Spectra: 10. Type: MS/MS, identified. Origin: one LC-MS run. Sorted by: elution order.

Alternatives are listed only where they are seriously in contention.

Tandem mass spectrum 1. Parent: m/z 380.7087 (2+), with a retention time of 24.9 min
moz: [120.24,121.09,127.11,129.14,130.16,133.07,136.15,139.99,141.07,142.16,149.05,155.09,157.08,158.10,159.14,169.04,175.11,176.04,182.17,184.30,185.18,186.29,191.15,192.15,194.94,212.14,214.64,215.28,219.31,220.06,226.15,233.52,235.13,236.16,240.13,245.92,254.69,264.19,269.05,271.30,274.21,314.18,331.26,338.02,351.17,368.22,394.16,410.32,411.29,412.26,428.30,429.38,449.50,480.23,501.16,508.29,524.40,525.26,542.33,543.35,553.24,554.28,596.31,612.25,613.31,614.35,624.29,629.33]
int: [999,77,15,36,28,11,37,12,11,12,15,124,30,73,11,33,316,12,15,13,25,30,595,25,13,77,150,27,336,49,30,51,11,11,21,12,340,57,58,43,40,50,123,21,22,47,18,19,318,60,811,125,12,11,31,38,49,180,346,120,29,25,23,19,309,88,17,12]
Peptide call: FANPGVR (99%)
Fragment ions: {"y4": 428.30, "a2": 191.15, "y5": 542.33, "b2": 219.31, "y4-NH3": 411.29, "y1": 175.11, "y6": 613.31, "y5-NH3": 525.26, "y4++": 214.64, "y4 iso1": 429.38, "y3": 331.26, "y5 iso1": 543.35, "y6 iso1": 614.35, "y1-NH3": 158.10, "y3-NH3": 314.18, "y2": 274.21, "y6-NH3": 596.31}

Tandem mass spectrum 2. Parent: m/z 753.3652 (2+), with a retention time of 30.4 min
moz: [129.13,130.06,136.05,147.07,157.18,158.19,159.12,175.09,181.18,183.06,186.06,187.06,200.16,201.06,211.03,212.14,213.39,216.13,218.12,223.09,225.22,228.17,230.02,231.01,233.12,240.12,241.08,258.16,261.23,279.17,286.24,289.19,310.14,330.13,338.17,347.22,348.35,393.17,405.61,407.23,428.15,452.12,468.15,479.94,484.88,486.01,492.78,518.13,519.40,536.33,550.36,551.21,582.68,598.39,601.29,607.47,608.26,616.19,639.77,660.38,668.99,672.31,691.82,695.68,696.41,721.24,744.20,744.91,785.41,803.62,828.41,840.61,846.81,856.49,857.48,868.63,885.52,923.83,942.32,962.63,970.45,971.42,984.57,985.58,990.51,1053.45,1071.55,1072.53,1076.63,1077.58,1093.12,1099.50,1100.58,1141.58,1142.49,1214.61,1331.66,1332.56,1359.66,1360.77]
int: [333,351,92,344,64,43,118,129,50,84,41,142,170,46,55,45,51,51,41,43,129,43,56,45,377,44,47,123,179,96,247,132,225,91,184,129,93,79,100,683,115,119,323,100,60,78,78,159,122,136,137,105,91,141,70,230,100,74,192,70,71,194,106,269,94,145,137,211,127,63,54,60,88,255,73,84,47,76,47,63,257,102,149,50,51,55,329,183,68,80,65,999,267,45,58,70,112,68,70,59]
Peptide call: DAAREELANEPYK (99%)
Fragment ions: {"b10": 1099.50, "y3": 407.23, "y1-NH3": 130.06, "y1": 147.07, "y1-H2O": 129.13, "a10": 1071.55, "b10 iso1": 1100.58, "b9": 970.45, "b8": 856.49, "y2": 310.14, "b6": 672.31, "y6": 721.24, "b2": 187.06, "b10++": 550.36, "y4": 536.33, "b7": 785.41, "b3": 258.16, "a2": 159.12, "a12": 1331.66, "b9 iso1": 971.42, "imm Y": 136.05, "b8 iso1": 857.48, "y11++": 660.38, "b12": 1359.66, "b12 iso1": 1360.77, "a3": 230.02, "a8": 828.41, "b3-NH3": 241.08, "b3-H2O": 240.12}

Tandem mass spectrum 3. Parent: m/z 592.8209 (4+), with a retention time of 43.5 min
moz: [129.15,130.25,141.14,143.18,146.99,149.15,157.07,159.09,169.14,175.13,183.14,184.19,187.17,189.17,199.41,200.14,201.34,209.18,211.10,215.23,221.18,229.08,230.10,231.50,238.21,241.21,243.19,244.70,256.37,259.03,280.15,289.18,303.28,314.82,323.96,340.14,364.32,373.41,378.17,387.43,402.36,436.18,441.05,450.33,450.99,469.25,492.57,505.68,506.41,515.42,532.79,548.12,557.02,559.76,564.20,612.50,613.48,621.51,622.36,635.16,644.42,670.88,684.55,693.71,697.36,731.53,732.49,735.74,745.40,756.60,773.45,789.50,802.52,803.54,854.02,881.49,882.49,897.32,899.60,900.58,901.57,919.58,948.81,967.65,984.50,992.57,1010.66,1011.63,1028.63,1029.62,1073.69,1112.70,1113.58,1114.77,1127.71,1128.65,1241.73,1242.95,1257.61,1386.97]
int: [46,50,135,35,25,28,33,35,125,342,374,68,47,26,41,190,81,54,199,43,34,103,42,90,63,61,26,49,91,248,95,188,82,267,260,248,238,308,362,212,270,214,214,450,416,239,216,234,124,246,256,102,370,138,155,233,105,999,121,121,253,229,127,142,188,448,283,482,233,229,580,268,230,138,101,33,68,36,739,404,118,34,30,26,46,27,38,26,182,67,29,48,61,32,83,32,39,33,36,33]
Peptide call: EGHRPPVPIEEVEPASEIVKR (99%)
Fragment ions: {"b11++": 621.51, "y8": 899.60, "b7": 773.45, "b13++": 735.74, "y8++": 450.33, "y6": 731.53, "y8 iso1": 900.58, "b10++": 557.02, "y1": 175.13, "y3": 402.36, "y14-H2O++": 789.50, "y14+++": 532.79, "y5": 644.42, "y4": 515.42, "b11-H2O++": 612.50, "y7": 802.52, "b12++": 670.88, "b9++": 492.57, "b7++": 387.43, "b5++": 289.18, "y9": 1028.63, "y12++": 693.71, "y7 iso1": 803.54, "y12-H2O++": 684.55, "b2-H2O": 169.14, "b16-H2O++": 854.02, "y10": 1127.71, "y2": 303.28, "y8-NH3": 882.49, "y9 iso1": 1029.62, "b10": 1112.70, "b2": 187.17, "b11": 1241.73, "y9-H2O": 1010.66, "a2": 159.09, "y1-H2O": 157.07, "y8-H2O": 881.49, "y10 iso1": 1128.65}

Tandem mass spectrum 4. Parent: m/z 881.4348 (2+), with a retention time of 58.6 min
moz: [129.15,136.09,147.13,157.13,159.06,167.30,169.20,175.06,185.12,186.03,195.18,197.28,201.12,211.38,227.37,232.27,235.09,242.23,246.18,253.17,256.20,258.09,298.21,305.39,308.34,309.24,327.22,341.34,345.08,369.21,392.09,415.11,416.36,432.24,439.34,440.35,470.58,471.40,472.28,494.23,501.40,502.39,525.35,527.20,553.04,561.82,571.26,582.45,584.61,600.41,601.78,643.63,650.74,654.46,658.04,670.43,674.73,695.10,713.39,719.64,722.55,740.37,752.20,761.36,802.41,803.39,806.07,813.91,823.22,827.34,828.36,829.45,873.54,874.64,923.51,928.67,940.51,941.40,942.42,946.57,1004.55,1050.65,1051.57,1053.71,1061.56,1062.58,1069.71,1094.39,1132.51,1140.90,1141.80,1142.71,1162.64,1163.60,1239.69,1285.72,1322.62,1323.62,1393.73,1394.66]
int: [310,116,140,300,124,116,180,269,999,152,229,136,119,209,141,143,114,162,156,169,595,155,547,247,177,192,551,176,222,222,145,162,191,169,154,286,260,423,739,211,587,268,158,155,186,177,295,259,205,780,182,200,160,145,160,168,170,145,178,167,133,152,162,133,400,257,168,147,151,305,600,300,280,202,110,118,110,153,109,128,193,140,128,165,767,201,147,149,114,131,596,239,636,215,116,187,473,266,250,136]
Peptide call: IALAAC[Carbamidomethyl]TGMASDQPLSR (99%)
Fragment ions: {"b2": 185.12, "y5 or b6": 600.41, "y10": 1061.56, "y4": 472.28, "y11": 1162.64, "b3": 298.21, "y12": 1322.62, "y7": 802.41, "y1-H2O or a2": 157.13, "b5": 440.35, "y8": 873.54, "y1": 175.06, "y12 iso1": 1323.62, "y7 iso1": 803.39, "y13": 1393.73, "b4": 369.21, "y11 iso1": 1163.60, "y8 iso1": 874.64, "y10 iso1": 1062.58, "y9": 1004.55, "a4": 341.34, "b8-H2O": 740.37, "y13 iso1": 1394.66}

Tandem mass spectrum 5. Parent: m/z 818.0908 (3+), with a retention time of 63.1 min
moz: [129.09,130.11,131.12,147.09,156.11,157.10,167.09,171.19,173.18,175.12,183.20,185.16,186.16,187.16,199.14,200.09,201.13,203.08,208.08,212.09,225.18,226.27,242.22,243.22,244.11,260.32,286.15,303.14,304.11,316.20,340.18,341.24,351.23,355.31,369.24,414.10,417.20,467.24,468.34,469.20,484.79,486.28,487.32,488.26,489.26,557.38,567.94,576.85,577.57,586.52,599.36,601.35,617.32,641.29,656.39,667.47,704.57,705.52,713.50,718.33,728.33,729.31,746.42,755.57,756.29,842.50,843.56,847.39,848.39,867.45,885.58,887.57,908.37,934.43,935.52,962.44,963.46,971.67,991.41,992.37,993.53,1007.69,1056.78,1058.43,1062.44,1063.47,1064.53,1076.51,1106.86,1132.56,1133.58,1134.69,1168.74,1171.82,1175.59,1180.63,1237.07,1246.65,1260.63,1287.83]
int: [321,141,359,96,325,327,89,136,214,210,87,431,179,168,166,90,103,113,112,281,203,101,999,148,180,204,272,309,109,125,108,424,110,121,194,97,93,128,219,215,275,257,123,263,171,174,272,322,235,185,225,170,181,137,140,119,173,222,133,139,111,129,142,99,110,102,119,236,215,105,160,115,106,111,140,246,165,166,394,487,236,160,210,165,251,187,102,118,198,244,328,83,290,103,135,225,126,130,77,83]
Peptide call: LQVVAGDKGQPNLGLDEQTWQR (98%)
Fragment ions: {"b2": 242.22, "b3": 341.24, "y1-H2O": 157.10, "y2": 303.14, "y2-NH3": 286.15, "y7": 962.44, "y9": 1132.56, "y6": 847.39, "y19++": 1056.78, "y1": 175.12, "y3": 489.26, "y17++": 971.67, "y7 iso1": 963.46, "y15++": 885.58, "b15++": 746.42, "y5": 718.33}

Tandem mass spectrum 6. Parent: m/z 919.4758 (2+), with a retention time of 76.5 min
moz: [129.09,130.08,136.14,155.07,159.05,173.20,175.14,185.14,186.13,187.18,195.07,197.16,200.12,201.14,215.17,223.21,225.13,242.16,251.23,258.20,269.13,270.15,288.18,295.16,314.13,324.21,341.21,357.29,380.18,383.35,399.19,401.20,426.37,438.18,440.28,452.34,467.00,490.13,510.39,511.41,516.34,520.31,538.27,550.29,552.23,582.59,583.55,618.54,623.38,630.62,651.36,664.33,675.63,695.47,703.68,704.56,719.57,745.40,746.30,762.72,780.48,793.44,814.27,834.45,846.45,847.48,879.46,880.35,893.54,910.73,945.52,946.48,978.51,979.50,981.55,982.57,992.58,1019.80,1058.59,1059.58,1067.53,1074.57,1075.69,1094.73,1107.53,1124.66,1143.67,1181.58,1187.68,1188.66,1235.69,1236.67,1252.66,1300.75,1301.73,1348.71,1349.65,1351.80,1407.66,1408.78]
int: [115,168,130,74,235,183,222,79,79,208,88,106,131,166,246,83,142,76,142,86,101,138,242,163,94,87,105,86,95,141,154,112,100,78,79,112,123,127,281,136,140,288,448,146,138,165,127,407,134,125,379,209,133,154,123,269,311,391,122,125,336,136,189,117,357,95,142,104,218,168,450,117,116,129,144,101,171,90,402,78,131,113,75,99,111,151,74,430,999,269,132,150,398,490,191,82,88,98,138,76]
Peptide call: DVVSHIEIVTPGTWER (99%)
Fragment ions: {"y10": 1187.68, "y11": 1300.75, "y8": 945.52, "b5": 538.27, "y9": 1058.59, "y6": 745.40, "b6": 651.36, "y7": 846.45, "b7": 780.48, "y12++": 719.57, "b5-H2O": 520.31, "a5": 510.39, "y10 iso1": 1188.66, "b2": 215.17, "imm W": 159.05, "y1": 175.14, "b8": 893.54, "a2": 187.18, "y11 iso1": 1301.73, "b9": 992.58, "precursor-H2O++": 910.73, "a6": 623.38, "y3": 490.13, "y6 iso1": 746.30, "y8 iso1": 946.48, "b4": 401.20, "b2-H2O": 197.16, "y7 iso1": 847.48, "b3": 314.13, "b13": 1348.71, "y9 iso1": 1059.58, "b8-H2O++": 438.18}

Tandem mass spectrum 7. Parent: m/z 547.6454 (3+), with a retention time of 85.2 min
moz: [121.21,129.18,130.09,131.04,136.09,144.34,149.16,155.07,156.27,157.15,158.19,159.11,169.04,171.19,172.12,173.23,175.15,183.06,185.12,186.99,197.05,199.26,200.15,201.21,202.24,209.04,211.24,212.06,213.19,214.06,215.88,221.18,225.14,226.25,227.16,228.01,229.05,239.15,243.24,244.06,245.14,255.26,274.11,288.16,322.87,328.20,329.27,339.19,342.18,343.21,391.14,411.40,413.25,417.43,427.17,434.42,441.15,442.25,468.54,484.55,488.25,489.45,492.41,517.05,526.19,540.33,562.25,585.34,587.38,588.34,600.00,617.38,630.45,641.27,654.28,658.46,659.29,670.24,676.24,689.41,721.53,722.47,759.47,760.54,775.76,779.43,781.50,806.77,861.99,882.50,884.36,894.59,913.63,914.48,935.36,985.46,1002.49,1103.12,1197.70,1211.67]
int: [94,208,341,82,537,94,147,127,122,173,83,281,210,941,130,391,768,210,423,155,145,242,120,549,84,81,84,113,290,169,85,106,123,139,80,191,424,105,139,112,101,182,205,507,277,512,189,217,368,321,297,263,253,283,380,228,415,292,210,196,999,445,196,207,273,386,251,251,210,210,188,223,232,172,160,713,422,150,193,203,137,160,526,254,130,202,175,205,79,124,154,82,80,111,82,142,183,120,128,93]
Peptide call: VVEVLVNETGLAELR (99%)
Fragment ions: {"y4": 488.25, "a2": 171.19, "y1": 175.15, "y6": 658.46, "y7": 759.47, "b3": 328.20, "y2": 288.16, "b5": 540.33, "b4": 427.17, "y7 iso1": 760.54, "b2": 199.26, "b9++": 492.41, "y9": 1002.49, "y1-H2O": 157.15, "b8": 882.50}

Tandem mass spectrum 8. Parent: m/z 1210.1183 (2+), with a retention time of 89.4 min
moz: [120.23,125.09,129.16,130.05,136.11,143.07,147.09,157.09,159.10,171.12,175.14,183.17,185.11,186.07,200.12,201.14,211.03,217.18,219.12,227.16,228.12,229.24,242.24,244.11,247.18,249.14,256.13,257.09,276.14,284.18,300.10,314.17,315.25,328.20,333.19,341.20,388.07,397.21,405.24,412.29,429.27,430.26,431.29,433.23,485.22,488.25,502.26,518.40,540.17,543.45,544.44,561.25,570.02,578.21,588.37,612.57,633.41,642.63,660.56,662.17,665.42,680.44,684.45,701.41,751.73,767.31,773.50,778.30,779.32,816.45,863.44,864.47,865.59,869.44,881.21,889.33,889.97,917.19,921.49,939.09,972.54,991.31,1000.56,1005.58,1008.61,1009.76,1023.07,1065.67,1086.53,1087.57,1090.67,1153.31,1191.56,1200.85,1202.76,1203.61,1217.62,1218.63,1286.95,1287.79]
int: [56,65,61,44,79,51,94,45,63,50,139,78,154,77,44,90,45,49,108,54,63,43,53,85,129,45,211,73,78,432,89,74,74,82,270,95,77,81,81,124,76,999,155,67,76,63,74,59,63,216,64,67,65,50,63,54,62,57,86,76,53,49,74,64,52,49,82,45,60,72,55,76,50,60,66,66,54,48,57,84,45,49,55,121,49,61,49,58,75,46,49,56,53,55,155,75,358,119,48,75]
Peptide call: VFESDTVARPDPSTFQVLPWK (99%)
Fragment ions: {"y3": 430.26, "b11": 1217.62, "y2": 333.19, "y4": 543.45, "y10": 1202.76, "y3 iso1": 431.29, "b2": 247.18, "y3-H2O": 412.29, "b9": 1005.58, "b11 iso1": 1218.63, "a2": 219.12, "y1": 147.09, "b17++": 939.09, "y10 iso1": 1203.61, "y2-H2O": 315.25, "y4 iso1": 544.44, "imm W": 159.10, "y1-H2O": 129.16, "imm F": 120.23, "y8-H2O": 1000.56, "b5": 578.21}

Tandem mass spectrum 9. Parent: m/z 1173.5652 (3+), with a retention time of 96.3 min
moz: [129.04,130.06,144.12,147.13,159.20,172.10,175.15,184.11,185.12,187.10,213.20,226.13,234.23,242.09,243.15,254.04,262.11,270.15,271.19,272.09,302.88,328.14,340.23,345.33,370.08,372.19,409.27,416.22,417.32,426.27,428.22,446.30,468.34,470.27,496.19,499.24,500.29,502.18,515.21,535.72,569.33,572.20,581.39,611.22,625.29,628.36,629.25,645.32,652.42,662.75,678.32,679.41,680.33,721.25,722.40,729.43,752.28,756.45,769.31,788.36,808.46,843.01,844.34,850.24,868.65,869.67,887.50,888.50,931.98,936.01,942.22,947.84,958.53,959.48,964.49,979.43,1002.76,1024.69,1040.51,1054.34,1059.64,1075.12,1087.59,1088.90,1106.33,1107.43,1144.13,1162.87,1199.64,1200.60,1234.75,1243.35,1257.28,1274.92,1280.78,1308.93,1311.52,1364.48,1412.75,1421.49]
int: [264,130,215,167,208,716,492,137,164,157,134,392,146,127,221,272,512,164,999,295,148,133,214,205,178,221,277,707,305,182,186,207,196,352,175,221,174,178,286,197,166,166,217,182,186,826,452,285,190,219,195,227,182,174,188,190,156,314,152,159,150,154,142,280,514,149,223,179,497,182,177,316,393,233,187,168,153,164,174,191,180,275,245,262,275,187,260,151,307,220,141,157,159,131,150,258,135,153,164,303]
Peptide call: NGVFNFPQSGTHNWAYWGQQLQAMKPDLQR (90%)
Fragment ions: {"b3": 271.19, "y5": 628.36, "b2": 172.10, "y3": 416.22, "y1": 175.15, "y5 iso1": 629.25, "y8": 958.53, "y24+++": 947.84, "y6": 756.45, "y10": 1199.64, "b5-NH3": 515.21, "y8 iso1": 959.48, "b6": 679.41, "y7": 887.50, "a3": 243.15, "y10 iso1": 1200.60, "a2": 144.12, "imm W": 159.20}

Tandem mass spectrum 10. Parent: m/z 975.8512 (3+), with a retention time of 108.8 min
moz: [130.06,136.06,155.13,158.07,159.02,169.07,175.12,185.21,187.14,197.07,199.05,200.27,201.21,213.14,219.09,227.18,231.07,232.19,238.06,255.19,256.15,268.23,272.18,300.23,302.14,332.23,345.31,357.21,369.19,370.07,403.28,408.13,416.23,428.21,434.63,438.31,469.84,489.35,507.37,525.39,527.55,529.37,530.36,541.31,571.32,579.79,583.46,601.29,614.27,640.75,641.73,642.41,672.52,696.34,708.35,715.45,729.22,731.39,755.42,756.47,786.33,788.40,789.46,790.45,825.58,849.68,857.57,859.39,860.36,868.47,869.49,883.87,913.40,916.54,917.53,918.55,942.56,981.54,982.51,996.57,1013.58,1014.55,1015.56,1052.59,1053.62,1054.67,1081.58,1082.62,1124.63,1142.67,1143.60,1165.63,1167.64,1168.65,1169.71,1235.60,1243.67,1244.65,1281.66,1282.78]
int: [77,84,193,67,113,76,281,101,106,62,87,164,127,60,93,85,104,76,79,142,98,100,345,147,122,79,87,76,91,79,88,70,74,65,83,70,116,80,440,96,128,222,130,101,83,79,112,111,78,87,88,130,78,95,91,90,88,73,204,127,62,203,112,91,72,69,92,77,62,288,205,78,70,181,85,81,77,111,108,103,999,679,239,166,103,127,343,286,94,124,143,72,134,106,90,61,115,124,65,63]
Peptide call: WLPGITSGELIIAIAM[Oxidation]TEPGAGSDLAGIR (99%)
Fragment ions: {"y11": 1013.58, "y11 iso1": 1014.55, "y11++": 507.37, "a2": 272.18, "y1": 175.12, "y5": 529.37, "b7": 755.42, "y8": 788.40, "y10": 916.54, "b2": 300.23, "b11": 1167.64, "b7 iso1": 756.47, "b10": 1054.67, "y12": 1142.67, "y13": 1243.67, "y8 iso1": 789.46, "b11 iso1": 1168.65, "y11-NH3 or b19-H2O++": 996.57, "y12-H2O": 1124.63, "y3": 345.31, "y10 iso1": 917.53, "y9": 859.39, "y4": 416.23, "y1-NH3": 158.07}

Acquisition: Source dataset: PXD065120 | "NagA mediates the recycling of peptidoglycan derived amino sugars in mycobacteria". Taxonomy: Mycolicibacterium smegmatis. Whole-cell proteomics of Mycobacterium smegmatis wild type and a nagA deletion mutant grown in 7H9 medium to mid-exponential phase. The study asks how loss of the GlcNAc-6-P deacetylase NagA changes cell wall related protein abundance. Proteolysis was carried out with trypsin. Measured on Orbitrap Fusion. MS2 resolution: low (0.5 m/z tolerance).